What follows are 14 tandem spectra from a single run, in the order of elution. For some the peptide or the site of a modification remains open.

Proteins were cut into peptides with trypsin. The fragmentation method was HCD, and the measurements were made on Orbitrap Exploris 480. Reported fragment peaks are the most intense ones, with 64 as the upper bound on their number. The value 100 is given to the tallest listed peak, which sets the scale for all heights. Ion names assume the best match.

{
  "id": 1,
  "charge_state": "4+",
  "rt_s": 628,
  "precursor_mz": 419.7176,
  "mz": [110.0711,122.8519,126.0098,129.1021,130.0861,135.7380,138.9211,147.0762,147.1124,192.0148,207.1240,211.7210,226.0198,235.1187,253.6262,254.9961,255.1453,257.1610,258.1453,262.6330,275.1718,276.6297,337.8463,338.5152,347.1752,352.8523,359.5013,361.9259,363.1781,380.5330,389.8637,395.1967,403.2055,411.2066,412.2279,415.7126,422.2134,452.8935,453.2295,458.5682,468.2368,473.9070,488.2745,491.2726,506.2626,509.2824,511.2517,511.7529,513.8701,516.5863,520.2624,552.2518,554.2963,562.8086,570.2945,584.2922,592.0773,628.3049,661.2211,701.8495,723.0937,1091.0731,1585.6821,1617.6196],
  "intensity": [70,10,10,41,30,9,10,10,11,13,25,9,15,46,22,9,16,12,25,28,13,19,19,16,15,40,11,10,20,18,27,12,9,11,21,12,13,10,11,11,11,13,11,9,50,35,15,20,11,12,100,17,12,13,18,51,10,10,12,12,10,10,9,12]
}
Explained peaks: 110.0711 (Imm-H), 129.1021 (y(1)-H2O), 130.0861 (y(1)-NH3), 147.1124 (y(1)), 207.1240 (int HP-CO), 235.1187 (int HP), 255.1453 (y(4)++), 257.1610 (y(2)-H2O), 258.1453 (y(2)-NH3), 275.1718 (y(2)), 276.6297 (b(4)++), 347.1752 (b(8)+++), 363.1781 (int PHQ), 389.8637 (b(9)+++), 403.2055 (b(6)++), 412.2279 (y(3)), 422.2134 (b(10)+++), 488.2745 (int HPRP), 491.2726 (y(4)-H2O), 509.2824 (y(4)), 511.2517 (b(8)-H2O++), 511.7529 (b(8)-NH3++), 520.2624 (b(8)++), 552.2518 (b(4)), 554.2963 (y(9)-NH3++), 562.8086 (y(9)++), 584.2922 (b(9)++)
What it could be:
- EREHPRPHQPHQK	0.99

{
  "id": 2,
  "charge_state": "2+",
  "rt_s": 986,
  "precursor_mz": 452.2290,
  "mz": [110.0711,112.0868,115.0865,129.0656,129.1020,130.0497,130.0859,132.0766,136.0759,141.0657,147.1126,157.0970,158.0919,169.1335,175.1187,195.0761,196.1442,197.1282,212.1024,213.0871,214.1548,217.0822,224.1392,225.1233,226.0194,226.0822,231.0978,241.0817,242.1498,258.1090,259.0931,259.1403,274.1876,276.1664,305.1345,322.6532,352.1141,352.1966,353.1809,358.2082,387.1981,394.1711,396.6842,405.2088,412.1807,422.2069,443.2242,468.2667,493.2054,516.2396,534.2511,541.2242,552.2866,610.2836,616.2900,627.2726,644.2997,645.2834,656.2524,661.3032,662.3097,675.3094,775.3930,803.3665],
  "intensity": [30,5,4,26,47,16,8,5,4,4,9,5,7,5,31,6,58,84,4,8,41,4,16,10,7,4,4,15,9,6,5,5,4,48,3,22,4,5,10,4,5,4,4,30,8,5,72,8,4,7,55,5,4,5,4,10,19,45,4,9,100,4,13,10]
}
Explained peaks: 112.0868 (Imm-R-NH3), 158.0919 (y(1)-NH3), 175.1187 (y(1)), 213.0871 (int ET-H2O), 214.1548 (a(2)), 224.1392 (b(2)-H2O), 225.1233 (b(2)-NH3), 231.0978 (int ET), 241.0817 (int EE-H2O), 242.1498 (b(2)), 258.1090 (int QE), 259.0931 (int EE), 259.1403 (y(2)-NH3), 276.1664 (y(2)), 322.6532 (y(5)-H2O++), 352.1966 (b(3)-H2O), 353.1809 (b(3)-NH3), 387.1981 (y(3)-H2O), 405.2088 (y(3)), 443.2242 (parent-H2O++), 516.2396 (y(4)-H2O), 534.2511 (y(4)), 610.2836 (b(5)-H2O), 644.2997 (y(5)-H2O), 645.2834 (y(5)-NH3), 662.3097 (y(5)), 775.3930 (y(6))
What it could be:
- QIQEETR	0.99

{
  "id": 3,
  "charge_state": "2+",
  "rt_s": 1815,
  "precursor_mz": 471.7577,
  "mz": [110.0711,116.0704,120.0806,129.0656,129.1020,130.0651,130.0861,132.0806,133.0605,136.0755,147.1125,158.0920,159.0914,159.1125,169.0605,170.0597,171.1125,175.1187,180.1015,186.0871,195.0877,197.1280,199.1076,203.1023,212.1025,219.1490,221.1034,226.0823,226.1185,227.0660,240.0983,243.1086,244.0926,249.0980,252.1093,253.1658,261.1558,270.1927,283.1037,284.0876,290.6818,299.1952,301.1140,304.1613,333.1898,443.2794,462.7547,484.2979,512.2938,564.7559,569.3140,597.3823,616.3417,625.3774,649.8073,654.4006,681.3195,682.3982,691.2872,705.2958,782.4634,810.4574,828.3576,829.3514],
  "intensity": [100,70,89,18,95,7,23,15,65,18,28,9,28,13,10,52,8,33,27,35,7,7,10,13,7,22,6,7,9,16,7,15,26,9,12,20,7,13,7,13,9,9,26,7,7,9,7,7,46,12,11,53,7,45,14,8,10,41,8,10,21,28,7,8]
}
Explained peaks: 133.0605 (y(1)), 243.1086 (y(2)-H2O), 244.0926 (y(2)-NH3), 253.1658 (b(2)-NH3), 270.1927 (b(2)), 301.1140 (y(3)-NH3), 333.1898 (b(6)-NH3++), 462.7547 (parent-H2O++), 484.2979 (a(4)), 512.2938 (b(4)), 597.3823 (a(5)), 625.3774 (b(5)), 654.4006 (a(6)), 682.3982 (b(6)), 782.4634 (a(7)), 810.4574 (b(7))
What it could be:
- LRQNIGQN	0.99

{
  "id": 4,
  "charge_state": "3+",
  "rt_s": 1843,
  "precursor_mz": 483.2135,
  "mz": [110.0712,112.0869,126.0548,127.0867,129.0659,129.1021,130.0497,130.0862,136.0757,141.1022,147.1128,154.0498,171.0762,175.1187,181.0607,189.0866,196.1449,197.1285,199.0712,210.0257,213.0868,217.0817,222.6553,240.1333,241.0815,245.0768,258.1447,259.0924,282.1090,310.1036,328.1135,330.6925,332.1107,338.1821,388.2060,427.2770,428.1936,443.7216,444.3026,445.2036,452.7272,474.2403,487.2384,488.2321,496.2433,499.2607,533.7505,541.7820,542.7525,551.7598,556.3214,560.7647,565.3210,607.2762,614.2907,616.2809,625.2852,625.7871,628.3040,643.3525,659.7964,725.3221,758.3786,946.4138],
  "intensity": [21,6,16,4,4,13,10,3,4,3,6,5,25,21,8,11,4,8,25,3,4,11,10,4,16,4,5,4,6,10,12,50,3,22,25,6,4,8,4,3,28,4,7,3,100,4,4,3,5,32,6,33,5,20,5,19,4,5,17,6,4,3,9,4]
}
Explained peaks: 112.0869 (Imm-R-NH3), 175.1187 (y(1)), 189.0866 (a(2)), 199.0712 (b(2)-H2O), 213.0868 (int E(-18.01)E-CO), 217.0817 (b(2)), 222.6553 (y(3)++), 241.0815 (int E(-18.01)E), 245.0768 (int ED), 310.1036 (b(3)-H2O), 328.1135 (b(3)), 330.6925 (y(5)++), 332.1107 (int SED), 388.2060 (y(6)++), 427.2770 (y(3)-NH3), 443.7216 (y(7)-H2O++), 444.3026 (y(3)), 452.7272 (y(7)++), 487.2384 (y(8)-H2O++), 496.2433 (y(8)++), 551.7598 (y(9)-H2O++), 556.3214 (y(4)-NH3), 560.7647 (y(9)++), 607.2762 (y(10)-H2O++), 616.2809 (y(10)++), 643.3525 (y(5)-NH3), 659.7964 (y(11)++), 758.3786 (y(6)-NH3)
What it could be:
- ESE(-18.01)ESEDSELRR	0.35
- ES(-18.01)EESEDSELRR	0.35
- ESEE(-18.01)SEDSELRR	0.10
- ESEES(-18.01)EDSELRR	0.05
Too few site-determining ions to place the modification firmly.

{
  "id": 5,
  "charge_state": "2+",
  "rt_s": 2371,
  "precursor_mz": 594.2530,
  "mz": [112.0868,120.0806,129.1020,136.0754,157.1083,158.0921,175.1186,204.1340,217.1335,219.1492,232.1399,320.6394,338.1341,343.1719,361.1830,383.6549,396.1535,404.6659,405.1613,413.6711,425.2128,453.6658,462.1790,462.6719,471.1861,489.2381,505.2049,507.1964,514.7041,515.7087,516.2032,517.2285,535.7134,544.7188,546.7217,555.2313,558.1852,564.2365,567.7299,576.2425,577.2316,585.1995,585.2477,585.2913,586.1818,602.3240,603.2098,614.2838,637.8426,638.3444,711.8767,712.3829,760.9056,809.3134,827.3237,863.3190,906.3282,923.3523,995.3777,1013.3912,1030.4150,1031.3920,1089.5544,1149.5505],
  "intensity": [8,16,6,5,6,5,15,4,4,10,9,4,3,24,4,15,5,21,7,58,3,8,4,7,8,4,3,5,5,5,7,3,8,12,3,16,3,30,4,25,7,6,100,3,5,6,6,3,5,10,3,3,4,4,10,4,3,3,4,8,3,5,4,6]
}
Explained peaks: 112.0868 (Imm-R-NH3), 120.0806 (Imm-F), 157.1083 (y(1)-H2O), 158.0921 (y(1)-NH3), 175.1186 (y(1)), 219.1492 (a(2)), 232.1399 (y(2)), 343.1719 (y(3)-H2O), 361.1830 (y(3)), 462.1790 (y(8)-H2O++), 462.6719 (y(8)-NH3++), 471.1861 (y(8)++), 489.2381 (y(4)), 535.7134 (y(9)-H2O++), 544.7188 (y(9)++), 558.1852 (a(5)), 585.2477 (parent-H2O++), 586.1818 (b(5)), 602.3240 (y(5)), 809.3134 (b(7)-H2O), 827.3237 (b(7)), 923.3523 (y(8)-H2O), 995.3777 (b(9)-H2O), 1013.3912 (b(9))
What it could be:
- VFDGELQEGR with a calcium ion in place of two protons (+37.947 Da); the site is not settled	0.90

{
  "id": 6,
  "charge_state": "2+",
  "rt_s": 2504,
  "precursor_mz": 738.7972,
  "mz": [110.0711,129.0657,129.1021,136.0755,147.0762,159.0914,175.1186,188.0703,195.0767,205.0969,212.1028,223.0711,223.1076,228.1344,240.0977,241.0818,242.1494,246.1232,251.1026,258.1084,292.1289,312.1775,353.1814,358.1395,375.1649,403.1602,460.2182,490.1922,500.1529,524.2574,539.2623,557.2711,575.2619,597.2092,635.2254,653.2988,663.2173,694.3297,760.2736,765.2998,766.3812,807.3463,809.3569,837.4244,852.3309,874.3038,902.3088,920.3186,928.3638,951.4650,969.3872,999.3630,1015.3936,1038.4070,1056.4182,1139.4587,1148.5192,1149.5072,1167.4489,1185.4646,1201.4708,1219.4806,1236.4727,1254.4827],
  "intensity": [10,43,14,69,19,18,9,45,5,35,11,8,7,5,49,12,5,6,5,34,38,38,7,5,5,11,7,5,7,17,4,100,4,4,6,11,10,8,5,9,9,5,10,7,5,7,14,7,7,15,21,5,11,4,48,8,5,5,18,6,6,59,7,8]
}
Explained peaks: 110.0711 (Imm-H), 136.0755 (Imm-Y), 159.0914 (Imm-W), 205.0969 (y(1)), 223.1076 (int YS-CO), 240.0977 (b(2)-H2O), 241.0818 (b(2)-NH3), 251.1026 (int YS), 258.1084 (b(2)), 292.1289 (y(2)), 353.1814 (int PPAS), 403.1602 (b(3)-H2O), 460.2182 (y(4)), 490.1922 (b(4)-H2O), 500.1529 (int SC(+57.02)DH), 539.2623 (y(5)-H2O), 557.2711 (y(5)), 694.3297 (y(6)), 809.3569 (y(7)), 902.3088 (b(7)-H2O), 920.3186 (b(7)), 969.3872 (y(8)), 999.3630 (b(8)-H2O), 1038.4070 (y(9)-H2O), 1056.4182 (y(9)), 1167.4489 (b(10)-H2O), 1185.4646 (b(10)), 1201.4708 (y(10)-H2O), 1219.4806 (y(10)), 1254.4827 (b(11)-H2O)
What it could be:
- EQYSC(+57.02)DHPPASW	0.99

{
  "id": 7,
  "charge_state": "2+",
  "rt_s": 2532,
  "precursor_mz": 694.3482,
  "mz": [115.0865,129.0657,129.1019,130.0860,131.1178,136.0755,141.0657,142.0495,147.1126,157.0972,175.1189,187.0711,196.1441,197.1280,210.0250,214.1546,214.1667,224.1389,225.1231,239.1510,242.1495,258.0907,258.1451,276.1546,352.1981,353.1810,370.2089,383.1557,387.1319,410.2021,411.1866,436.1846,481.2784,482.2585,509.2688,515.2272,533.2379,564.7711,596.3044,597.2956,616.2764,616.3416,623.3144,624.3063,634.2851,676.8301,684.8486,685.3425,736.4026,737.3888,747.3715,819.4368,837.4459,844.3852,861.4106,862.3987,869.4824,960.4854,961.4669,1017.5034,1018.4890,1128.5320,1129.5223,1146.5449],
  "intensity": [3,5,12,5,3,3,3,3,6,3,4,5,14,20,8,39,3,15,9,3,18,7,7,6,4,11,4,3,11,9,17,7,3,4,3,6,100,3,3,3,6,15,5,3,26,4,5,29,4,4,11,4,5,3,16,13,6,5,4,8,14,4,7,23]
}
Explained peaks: 129.1019 (y(1)-H2O), 130.0860 (y(1)-NH3), 147.1126 (y(1)), 157.0972 (int GV), 214.1546 (a(2)), 224.1389 (b(2)-H2O), 225.1231 (b(2)-NH3), 242.1495 (b(2)), 258.0907 (int PC(+57.02)), 258.1451 (y(2)-H2O), 276.1546 (y(2)), 352.1981 (b(3)-H2O), 353.1810 (b(3)-NH3), 370.2089 (b(3)), 387.1319 (int PC(+57.02)E), 410.2021 (b(4)-NH3), 436.1846 (y(3)), 509.2688 (b(5)-NH3), 515.2272 (y(4)-H2O), 533.2379 (y(4)), 564.7711 (y(10)-H2O++), 616.2764 (y(5)-H2O), 623.3144 (b(6)-H2O), 624.3063 (b(6)-NH3), 634.2851 (y(5)), 685.3425 (parent-H2O++), 736.4026 (b(7)-H2O), 737.3888 (b(7)-NH3), 747.3715 (y(6)), 837.4459 (b(8)-H2O), 844.3852 (y(7)-H2O), 862.3987 (y(7)), 961.4669 (y(8)), 1018.4890 (y(9)), 1128.5320 (y(10)-H2O), 1129.5223 (y(10)-NH3), 1146.5449 (y(10))
What it could be:
- QLQGVN(+0.98)LTPC(+57.02)EK	0.55

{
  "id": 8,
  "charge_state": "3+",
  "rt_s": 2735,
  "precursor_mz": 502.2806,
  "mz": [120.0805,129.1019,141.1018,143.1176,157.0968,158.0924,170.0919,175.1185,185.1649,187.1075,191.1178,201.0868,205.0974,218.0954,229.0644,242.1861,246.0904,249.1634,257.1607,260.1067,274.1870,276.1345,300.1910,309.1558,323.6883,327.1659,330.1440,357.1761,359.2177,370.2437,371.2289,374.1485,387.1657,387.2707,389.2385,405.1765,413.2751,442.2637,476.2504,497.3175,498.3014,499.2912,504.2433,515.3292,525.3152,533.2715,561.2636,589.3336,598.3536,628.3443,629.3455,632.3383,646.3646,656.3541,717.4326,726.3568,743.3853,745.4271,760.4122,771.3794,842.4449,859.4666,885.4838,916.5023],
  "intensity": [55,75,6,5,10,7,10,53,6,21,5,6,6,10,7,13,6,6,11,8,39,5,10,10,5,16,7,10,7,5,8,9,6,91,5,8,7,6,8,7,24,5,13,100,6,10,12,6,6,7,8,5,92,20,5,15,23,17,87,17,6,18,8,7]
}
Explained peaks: 120.0805 (Imm-F), 129.1019 (int GV-CO), 157.0968 (int GV), 158.0924 (y(1)-NH3), 175.1185 (y(1)), 201.0868 (int EA), 205.0974 (int FG), 218.0954 (int NM-CO), 242.1861 (b(2)), 246.0904 (int NM), 257.1607 (y(2)-NH3), 260.1067 (int MQ), 274.1870 (y(2)), 276.1345 (int AFG), 323.6883 (y(5)++), 370.2437 (y(3)-NH3), 371.2289 (b(3)), 374.1485 (int NMQ), 387.2707 (y(3)), 405.1765 (int EAFG), 442.2637 (b(4)), 476.2504 (int KEAF), 497.3175 (y(4)-H2O), 498.3014 (y(4)-NH3), 515.3292 (y(4)), 589.3336 (b(5)), 628.3443 (b(6)-H2O), 629.3455 (y(5)-NH3), 717.4326 (a(7)), 743.3853 (y(6)-NH3), 745.4271 (b(7)), 760.4122 (y(6)), 842.4449 (b(8)-NH3), 859.4666 (b(8)), 916.5023 (y(8))
What it could be:
- LKEAFGVNMQIVR	0.98

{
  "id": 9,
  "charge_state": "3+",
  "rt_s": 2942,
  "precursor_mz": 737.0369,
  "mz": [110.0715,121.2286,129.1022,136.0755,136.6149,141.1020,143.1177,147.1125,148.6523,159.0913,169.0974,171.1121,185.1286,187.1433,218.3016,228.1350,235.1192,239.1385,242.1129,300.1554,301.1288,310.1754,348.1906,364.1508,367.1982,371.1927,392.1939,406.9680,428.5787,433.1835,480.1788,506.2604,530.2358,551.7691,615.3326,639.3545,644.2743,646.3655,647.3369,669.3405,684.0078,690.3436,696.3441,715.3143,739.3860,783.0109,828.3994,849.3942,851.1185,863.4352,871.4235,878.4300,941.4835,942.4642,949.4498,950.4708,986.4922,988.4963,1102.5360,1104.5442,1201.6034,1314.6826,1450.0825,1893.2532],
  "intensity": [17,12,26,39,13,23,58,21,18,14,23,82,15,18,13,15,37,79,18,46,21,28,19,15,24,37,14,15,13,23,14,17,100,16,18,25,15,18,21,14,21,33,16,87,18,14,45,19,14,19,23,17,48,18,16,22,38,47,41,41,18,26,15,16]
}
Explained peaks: 110.0715 (Imm-H), 129.1022 (y(1)-H2O), 136.0755 (Imm-Y), 147.1125 (y(1)), 239.1385 (b(2)), 310.1754 (b(3)), 367.1982 (b(4)), 551.7691 (y(9)++), 639.3545 (y(5)), 739.3860 (y(12)++), 871.4235 (y(14)++), 950.4708 (y(16)++), 988.4963 (y(8)), 1102.5360 (y(9)), 1201.6034 (y(10)), 1314.6826 (y(11))
What it could be:
- (+27.99)-IPAGTTYYLVNPHDHQNLK	0.85

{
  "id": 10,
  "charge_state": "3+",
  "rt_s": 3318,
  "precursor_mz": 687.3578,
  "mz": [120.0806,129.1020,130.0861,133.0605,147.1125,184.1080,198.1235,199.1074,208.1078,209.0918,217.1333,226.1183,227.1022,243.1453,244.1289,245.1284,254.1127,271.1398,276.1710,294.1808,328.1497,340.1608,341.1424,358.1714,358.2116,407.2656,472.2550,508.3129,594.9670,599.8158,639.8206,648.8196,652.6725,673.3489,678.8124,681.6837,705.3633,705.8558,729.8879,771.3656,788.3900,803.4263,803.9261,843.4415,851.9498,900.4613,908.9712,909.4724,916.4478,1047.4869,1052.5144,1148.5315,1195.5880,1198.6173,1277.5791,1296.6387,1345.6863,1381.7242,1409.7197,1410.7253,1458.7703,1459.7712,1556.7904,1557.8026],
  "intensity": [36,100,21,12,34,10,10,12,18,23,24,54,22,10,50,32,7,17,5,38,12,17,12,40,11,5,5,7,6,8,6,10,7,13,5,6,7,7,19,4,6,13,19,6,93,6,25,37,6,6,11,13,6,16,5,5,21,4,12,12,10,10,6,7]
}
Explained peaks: 120.0806 (Imm-F), 129.1020 (y(1)-H2O), 130.0861 (y(1)-NH3), 147.1125 (y(1)), 217.1333 (int PF-CO), 226.1183 (b(2)-H2O), 227.1022 (b(2)-NH3), 243.1453 (int KN), 244.1289 (b(2)), 245.1284 (int PF), 276.1710 (y(2)-H2O), 294.1808 (y(2)), 340.1608 (b(3)-H2O), 341.1424 (b(3)-NH3), 358.1714 (b(3)), 358.2116 (int PFL), 407.2656 (y(3)), 472.2550 (int NPFL), 508.3129 (y(4)), 599.8158 (y(10)++), 673.3489 (y(11)++), 681.6837 (parent-NH3+++), 729.8879 (y(12)++), 803.4263 (y(13)++), 803.9261 (y(13)++ 13C), 843.4415 (y(14)-NH3++), 851.9498 (y(14)++), 900.4613 (y(15)-NH3++), 908.9712 (y(15)++), 909.4724 (y(15)++ 13C), 1198.6173 (y(10)), 1345.6863 (y(11)), 1458.7703 (y(12)), 1459.7712 (y(12) 13C)
What it could be:
- N(+0.98)KNPFLFGSNRFETLFK	0.75
- NKN(+0.98)PFLFGSNRFETLFK	0.20
Too few site-determining ions to place the modification firmly.

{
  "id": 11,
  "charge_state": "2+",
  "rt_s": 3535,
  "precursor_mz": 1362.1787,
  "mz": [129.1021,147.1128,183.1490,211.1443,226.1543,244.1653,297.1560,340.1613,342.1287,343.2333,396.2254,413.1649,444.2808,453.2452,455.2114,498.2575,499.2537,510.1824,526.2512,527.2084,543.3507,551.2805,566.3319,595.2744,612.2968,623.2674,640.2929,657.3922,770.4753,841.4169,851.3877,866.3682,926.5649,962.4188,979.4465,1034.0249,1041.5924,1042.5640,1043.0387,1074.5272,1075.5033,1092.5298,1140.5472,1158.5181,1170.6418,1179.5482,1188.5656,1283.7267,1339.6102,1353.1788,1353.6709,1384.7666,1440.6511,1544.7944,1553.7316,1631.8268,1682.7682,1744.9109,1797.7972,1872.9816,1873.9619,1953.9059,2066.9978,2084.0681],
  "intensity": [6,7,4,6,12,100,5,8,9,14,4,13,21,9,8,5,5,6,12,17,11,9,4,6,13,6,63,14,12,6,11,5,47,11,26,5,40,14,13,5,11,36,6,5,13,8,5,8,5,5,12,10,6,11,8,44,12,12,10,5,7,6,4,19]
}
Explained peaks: 129.1021 (y(1)-H2O), 147.1128 (y(1)), 183.1490 (a(2)), 211.1443 (b(2)), 226.1543 (y(2)-H2O), 244.1653 (y(2)), 340.1613 (int PNQ), 342.1287 (int PED), 343.2333 (y(3)), 413.1649 (int PEDA), 444.2808 (y(4)), 453.2452 (int PNQI), 455.2114 (b(4)), 498.2575 (a(5)), 526.2512 (b(5)), 527.2084 (int PEDAN), 543.3507 (y(5)), 612.2968 (a(6)), 623.2674 (b(6)-NH3), 640.2929 (b(6)), 657.3922 (y(6)), 770.4753 (y(7)), 851.3877 (b(8)), 926.5649 (y(9)), 962.4188 (b(9)-NH3), 979.4465 (b(9)), 1034.0249 (y(19)-NH3++), 1041.5924 (y(10)), 1074.5272 (b(10)-H2O), 1075.5033 (b(10)-NH3), 1092.5298 (b(10)), 1170.6418 (y(11)), 1283.7267 (y(12)), 1353.1788 (parent-H2O++), 1353.6709 (parent-NH3++), 1384.7666 (y(13)), 1440.6511 (b(13)), 1544.7944 (y(14)), 1553.7316 (b(14)), 1631.8268 (y(15)), 1682.7682 (b(15)), 1744.9109 (y(16)), 1797.7972 (b(16)), 1872.9816 (y(17)), 2084.0681 (y(19))
What it could be:
- LPEDANPNQISC(+57.02)TLEN(+0.98)GVLNVTVPK	0.95
- PLEDANPNQISC(+57.02)TLEN(+0.98)GVLNVTVPK	0.05
These differ by one swap of neighbours.

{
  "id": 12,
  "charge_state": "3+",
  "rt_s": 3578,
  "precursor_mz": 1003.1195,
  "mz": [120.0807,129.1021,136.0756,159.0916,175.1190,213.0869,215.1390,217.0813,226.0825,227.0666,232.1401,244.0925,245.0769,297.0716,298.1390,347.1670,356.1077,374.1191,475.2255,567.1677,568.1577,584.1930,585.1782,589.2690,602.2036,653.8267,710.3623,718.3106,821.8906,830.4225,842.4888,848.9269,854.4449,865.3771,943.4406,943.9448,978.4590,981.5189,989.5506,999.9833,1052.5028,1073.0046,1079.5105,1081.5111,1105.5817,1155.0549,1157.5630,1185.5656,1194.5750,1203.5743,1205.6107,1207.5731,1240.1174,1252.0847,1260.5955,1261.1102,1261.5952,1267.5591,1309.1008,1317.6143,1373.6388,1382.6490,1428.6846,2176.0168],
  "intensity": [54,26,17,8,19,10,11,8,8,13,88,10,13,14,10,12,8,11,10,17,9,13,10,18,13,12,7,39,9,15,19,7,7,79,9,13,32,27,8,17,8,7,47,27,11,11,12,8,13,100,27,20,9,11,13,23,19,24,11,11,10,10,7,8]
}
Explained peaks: 120.0807 (Imm-F), 136.0756 (Imm-Y), 175.1190 (y(1)), 215.1390 (int TL), 217.0813 (a(2)), 226.0825 (int EN-H2O), 227.0666 (b(2)-H2O), 232.1401 (y(2)), 244.0925 (int EN), 245.0769 (b(2)), 347.1670 (y(3)), 356.1077 (b(3)-H2O), 374.1191 (b(3)), 475.2255 (y(4)), 584.1930 (b(5)-H2O), 585.1782 (b(5)-NH3), 589.2690 (y(5)), 602.2036 (b(5)), 718.3106 (y(6)), 865.3771 (y(7)), 943.4406 (y(16)++), 943.9448 (y(16)++ 13C), 978.4590 (y(8)), 999.9833 (y(17)++), 1073.0046 (y(18)-NH3++), 1079.5105 (y(9)), 1081.5111 (y(18)++), 1155.0549 (y(19)++), 1194.5750 (y(20)-H2O++), 1203.5743 (y(20)++), 1207.5731 (y(10)), 1252.0847 (y(21)-NH3++), 1260.5955 (y(21)++), 1309.1008 (y(22)-NH3++), 1317.6143 (y(22)++), 1373.6388 (y(23)-NH3++)
What it could be:
- EDENNPFYLRSSNSFQTLFENQN(+0.98)GR	0.99

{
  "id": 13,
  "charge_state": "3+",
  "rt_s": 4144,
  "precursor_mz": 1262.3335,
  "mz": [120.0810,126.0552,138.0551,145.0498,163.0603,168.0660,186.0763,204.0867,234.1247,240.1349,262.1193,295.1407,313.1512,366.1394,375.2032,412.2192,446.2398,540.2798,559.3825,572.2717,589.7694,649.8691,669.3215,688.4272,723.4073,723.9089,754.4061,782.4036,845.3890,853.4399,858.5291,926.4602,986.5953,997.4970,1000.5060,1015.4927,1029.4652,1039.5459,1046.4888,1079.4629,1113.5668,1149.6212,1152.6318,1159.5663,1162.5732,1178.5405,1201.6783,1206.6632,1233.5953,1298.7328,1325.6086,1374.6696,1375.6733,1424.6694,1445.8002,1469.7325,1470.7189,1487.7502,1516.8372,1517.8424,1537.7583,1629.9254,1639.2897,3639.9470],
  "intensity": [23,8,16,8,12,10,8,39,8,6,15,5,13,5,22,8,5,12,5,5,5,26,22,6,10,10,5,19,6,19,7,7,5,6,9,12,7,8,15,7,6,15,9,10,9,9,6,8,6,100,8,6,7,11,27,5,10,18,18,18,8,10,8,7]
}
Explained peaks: 120.0810 (Imm-F), 234.1247 (a(2)), 262.1193 (b(2)), 295.1407 (int PSQ-H2O), 313.1512 (int PSQ), 375.2032 (b(3)), 412.2192 (int PSQV), 446.2398 (b(4)), 540.2798 (int PSQVQ), 559.3825 (y(4)), 649.8691 (y(12)++), 669.3215 (int PSQVQE), 688.4272 (y(5)), 723.4073 (y(13)++), 723.9089 (y(13)++ 13C), 858.5291 (y(7)), 986.5953 (y(8)), 1029.4652 (b(10)-NH3), 1046.4888 (b(10)), 1149.6212 (y(21)++), 1159.5663 (b(11)), 1201.6783 (y(11)), 1298.7328 (y(12)), 1374.6696 (b(13)), 1375.6733 (b(13) 13C), 1445.8002 (y(13)), 1469.7325 (b(14)-H2O), 1470.7189 (b(14)-NH3), 1487.7502 (b(14)), 1516.8372 (y(14)), 1517.8424 (y(14) 13C), 1629.9254 (y(15))
What it could be:
- NFLAGSQDNVISQIPSQVQELAFPGSAQAVEK(+58.01)LLK	0.35

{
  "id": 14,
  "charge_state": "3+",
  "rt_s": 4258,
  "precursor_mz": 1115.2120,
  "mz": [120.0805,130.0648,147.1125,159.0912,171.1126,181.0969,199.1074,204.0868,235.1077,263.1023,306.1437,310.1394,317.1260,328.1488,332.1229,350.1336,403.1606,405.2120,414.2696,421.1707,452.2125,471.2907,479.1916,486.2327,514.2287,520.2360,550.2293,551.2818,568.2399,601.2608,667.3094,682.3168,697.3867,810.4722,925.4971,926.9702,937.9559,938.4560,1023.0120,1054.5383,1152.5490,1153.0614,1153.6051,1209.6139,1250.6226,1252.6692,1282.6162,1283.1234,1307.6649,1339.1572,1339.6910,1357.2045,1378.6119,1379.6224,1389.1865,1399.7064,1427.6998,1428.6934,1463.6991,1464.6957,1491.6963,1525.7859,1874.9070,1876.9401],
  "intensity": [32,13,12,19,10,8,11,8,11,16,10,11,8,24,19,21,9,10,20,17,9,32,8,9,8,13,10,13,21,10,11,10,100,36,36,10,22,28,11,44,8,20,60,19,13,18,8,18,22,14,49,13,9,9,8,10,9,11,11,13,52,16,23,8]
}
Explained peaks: 120.0805 (Imm-F), 147.1125 (y(1)), 159.0912 (Imm-W), 171.1126 (int AV), 181.0969 (int PT-H2O), 199.1074 (int PT), 235.1077 (a(2)), 263.1023 (b(2)), 306.1437 (int SFA), 317.1260 (int C(+57.02)VG), 332.1229 (b(3)-H2O), 350.1336 (b(3)), 405.2120 (int SFAV), 414.2696 (y(4)), 421.1707 (int DSFA), 452.2125 (int PEGPA), 471.2907 (y(5)), 479.1916 (b(4)-H2O), 550.2293 (b(5)-H2O), 551.2818 (int PEGPAV), 568.2399 (b(5)), 667.3094 (b(6)), 697.3867 (y(7)), 810.4722 (y(8)), 925.4971 (y(9)), 937.9559 (y(17)++), 938.4560 (y(17)++ 13C), 1023.0120 (y(19)++), 1054.5383 (y(10)), 1152.5490 (y(21)++), 1153.6051 (y(11)), 1250.6226 (y(23)-CH4SO++), 1252.6692 (y(12)), 1282.6162 (y(23)++), 1283.1234 (y(23)++ 13C), 1339.1572 (y(24)++), 1525.7859 (y(14)), 1874.9070 (y(17))
What it could be:
- FDSFAVIM(+15.99)LC(+57.02)VGIPTEWSVVEDLPEGPAVK + a sodium ion in place of a proton (+21.982 Da) (site open)	0.90